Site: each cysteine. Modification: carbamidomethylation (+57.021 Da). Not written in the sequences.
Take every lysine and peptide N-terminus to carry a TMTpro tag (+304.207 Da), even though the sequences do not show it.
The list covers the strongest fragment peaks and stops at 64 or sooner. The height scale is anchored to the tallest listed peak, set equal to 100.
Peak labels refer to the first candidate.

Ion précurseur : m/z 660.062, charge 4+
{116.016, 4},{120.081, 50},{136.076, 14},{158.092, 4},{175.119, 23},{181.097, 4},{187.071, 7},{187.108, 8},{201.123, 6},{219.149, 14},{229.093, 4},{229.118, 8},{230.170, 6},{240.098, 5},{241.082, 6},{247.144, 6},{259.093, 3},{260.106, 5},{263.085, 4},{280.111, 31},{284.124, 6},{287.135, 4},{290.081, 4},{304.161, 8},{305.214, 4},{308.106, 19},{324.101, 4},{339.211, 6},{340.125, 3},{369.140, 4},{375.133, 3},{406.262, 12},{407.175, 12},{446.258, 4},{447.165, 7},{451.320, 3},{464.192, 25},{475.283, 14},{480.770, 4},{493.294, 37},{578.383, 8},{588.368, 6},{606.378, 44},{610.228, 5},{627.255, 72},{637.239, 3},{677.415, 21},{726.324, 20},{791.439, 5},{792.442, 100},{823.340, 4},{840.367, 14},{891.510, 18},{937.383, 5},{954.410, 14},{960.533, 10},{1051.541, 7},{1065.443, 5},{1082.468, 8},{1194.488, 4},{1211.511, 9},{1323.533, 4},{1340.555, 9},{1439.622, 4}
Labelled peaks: 120.081 -> immonium F, 136.076 -> immonium Y, 158.092 -> y1-NH3, 175.119 -> y1, 187.071 -> AD internal, 201.123 -> SL internal, 219.149 -> FV-CO internal, 229.093 -> NN internal, 229.118 -> VE internal, 241.082 -> EE-H2O internal, 247.144 -> FV internal, 259.093 -> EE internal, 260.106 -> VC internal, 280.111 -> CF-CO internal, 287.135 -> y2-NH3, 290.081 -> CE internal, 304.161 -> y2, 305.214 -> cleaved tag, 308.106 -> CF internal, 324.101 -> YC internal, 375.133 -> DVC internal, 406.262 -> b1, 407.175 -> VCF internal, 447.165 -> y3-NH3, 464.192 -> y3, 475.283 -> b2-H2O, 493.294 -> b2, 578.383 -> a3, 588.368 -> b3-H2O, 606.378 -> b3, 610.228 -> y4-NH3, 627.255 -> y4, 677.415 -> b4, 726.324 -> y5, 792.442 -> b5, 823.340 -> y6-NH3, 840.367 -> y6, 891.510 -> b6, 937.383 -> y7-NH3, 954.410 -> y7, 1051.541 -> b7, 1065.443 -> y8-NH3, 1082.468 -> y8, 1194.488 -> y9-NH3, 1211.511 -> y9, 1323.533 -> y10-NH3, 1340.555 -> y10, 1439.622 -> y11
Candidate: TSLADVCFVEEQNNVYCER, very strong
Modifications: only the fixed ones
Bonds covered: 18 of 18
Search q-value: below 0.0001
From protein: LIM domain-binding protein 3 (LDB3, O75112)
Protein positions: 582-600
Taxon: Homo sapiens
Observed mass: 2636.219 Da

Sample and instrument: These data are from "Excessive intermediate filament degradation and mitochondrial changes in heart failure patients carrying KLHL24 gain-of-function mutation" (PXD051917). Species: Homo sapiens. The digest was prepared with trypsin. Fragmentation was carried out by HCD, with Orbitrap Exploris 480 as the instrument.